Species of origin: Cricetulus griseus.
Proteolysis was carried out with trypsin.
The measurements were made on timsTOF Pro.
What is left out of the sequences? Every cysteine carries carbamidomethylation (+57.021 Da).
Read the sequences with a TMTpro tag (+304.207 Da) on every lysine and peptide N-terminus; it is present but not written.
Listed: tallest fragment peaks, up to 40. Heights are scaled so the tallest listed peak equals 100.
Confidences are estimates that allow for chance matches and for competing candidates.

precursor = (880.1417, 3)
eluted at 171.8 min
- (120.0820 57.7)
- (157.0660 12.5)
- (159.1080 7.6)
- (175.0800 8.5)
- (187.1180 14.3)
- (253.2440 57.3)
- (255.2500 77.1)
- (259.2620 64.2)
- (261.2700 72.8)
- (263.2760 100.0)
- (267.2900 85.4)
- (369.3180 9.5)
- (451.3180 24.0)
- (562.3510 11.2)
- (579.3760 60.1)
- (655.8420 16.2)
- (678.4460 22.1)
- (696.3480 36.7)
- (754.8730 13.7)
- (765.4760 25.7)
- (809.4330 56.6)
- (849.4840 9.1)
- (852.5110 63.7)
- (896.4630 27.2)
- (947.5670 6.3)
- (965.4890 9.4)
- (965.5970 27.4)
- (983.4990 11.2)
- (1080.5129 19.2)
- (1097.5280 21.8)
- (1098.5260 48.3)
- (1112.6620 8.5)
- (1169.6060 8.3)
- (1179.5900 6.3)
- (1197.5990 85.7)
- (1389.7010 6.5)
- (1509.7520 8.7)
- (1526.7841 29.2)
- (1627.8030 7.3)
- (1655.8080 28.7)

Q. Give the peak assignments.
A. y1 451.32, y2 579.38, y3 678.45, y4 765.48, y5 852.51, y6 965.60, y7 1112.66, b3 696.35, b4 809.43, b5 896.46, b6 983.50, b7 1098.53, b8 1197.60, y2-NH3 562.35, y6-H2O 947.57, b6-H2O 965.49, b7-H2O 1080.51, b8-H2O 1179.59, b12-H2O 1655.81, a8 1169.61, immonium F 120.08

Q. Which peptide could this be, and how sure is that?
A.
* EDFLSSDVLDTFISSVQK, probability 0.99

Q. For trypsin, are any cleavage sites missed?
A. No, none.

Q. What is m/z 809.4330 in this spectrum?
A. Peak m/z 809.4330 -> b4: the first 4 residues (EDFL), charge 1+.

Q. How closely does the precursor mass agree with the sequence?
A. The theoretical m/z is 880.1418, which gives an error of -0.1 ppm.